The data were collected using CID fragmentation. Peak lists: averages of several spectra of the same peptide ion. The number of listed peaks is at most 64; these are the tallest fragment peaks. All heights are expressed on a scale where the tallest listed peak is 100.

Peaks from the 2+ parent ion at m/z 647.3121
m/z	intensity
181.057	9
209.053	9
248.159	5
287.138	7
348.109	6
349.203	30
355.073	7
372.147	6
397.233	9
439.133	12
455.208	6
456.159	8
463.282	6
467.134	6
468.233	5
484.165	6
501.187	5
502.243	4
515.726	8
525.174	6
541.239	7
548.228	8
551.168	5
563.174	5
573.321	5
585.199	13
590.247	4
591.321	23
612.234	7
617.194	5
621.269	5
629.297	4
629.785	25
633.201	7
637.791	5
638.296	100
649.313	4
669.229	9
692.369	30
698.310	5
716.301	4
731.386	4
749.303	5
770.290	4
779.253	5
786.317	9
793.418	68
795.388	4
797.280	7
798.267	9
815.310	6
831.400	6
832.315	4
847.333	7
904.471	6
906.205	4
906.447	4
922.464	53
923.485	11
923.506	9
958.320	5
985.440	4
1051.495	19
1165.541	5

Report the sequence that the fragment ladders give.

Precursor m/z 647.3121, charge 2+, neutral mass 1292.610 Da.

y ladder from the C-terminus, baseline water + proton = 19.018:
y2 248.159: +229.141 = possibly K + T
y3 349.203: +101.044 = T
y5 591.321: +242.118 = possibly E + L/I, or K + N, or N + Q
y6 692.369: +101.048 = T
y7 793.418: +101.049 = T
y8 922.464: +129.046 = E
y9 1051.495: +129.031 = E
y10 1165.541: +114.046 = N
Difference between MH+ and the last y ion: 128.08 = Q

b ladder, starting at 1.007 for a proton, read from the N-terminus:
b 372.147: +371.140 = a stretch of undetermined residues
b 501.187: +129.040 = E
b 832.315: +331.128 = a stretch of undetermined residues

Between the cleavages of b 832.315 and y 591.321, by the precursor mass: 129.01 = E
Between the cleavages of b 832.315 and y 349.203, by the precursor mass: 113.11 = L/I

Partial sequence: QNEETTELT{229.141}. Any L could be I.

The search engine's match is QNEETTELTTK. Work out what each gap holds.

Gap 229.141 -> TK (229.143)
Peptide mass: 1292.610 Da (calculated).

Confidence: 99%
Ion assignments: y2 248.159 | y3 349.203 | y5 591.321 | y6 692.369 | y7 793.418 | y8 922.464 | y9 1051.495 | y10 1165.541 | b3 372.147 | b4 501.187 | b7 832.315 | y5-H2O 573.321 | y8-H2O 904.471 | b4-NH3 484.165 | b5-NH3 585.199 | b7-NH3 815.310 | prec-H2O(2+) 638.296